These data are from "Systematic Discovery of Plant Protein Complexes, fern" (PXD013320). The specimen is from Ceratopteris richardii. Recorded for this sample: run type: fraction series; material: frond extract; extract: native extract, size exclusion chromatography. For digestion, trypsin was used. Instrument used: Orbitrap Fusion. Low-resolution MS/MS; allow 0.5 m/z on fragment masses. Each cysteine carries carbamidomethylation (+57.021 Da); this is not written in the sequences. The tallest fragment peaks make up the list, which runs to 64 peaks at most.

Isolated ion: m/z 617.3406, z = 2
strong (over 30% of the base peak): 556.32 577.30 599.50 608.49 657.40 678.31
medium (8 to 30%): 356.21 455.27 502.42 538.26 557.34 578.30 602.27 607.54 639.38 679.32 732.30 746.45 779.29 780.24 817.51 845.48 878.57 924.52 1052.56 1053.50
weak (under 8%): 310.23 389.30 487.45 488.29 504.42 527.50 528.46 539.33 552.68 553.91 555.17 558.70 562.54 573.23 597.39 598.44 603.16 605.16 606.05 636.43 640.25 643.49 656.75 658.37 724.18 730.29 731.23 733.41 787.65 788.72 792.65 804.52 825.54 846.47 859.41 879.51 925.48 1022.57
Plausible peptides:
1. ELLVTTPGIGAY (confident)
Mods: none
Formula: C57H92N12O18
Intensity explained: 65%
Bond coverage: 6 of 11
Source protein: Fructose-bisphosphate aldolase (KP509_28G025400, A0A8T2RD15)
Taxon: Ceratopteris richardii
Precursor neutral mass: 1232.667 Da
What each peak is: 310.23 [y3]; 577.30 [y6]; 678.31 [y7]; 779.29 [y8]; 878.57 [y9]; 356.21 [b3]; 455.27 [b4]; 556.32 [b5]; 657.40 [b6]; 924.52 [b9]; 1052.56 [b11]; 538.26 [b5-H2O]; 639.38 [b6-H2O]; 608.49 [precursor-H2O²⁺]; 557.34 [b5 M+1]; 578.30 [y6 M+1]; 640.25 [b6-H2O M+1]; 658.37 [b6 M+1]; 679.32 [y7 M+1]; 780.24 [y8 M+1]; 879.51 [y9 M+1]; 925.48 [b9 M+1]; 1053.50 [b11 M+1]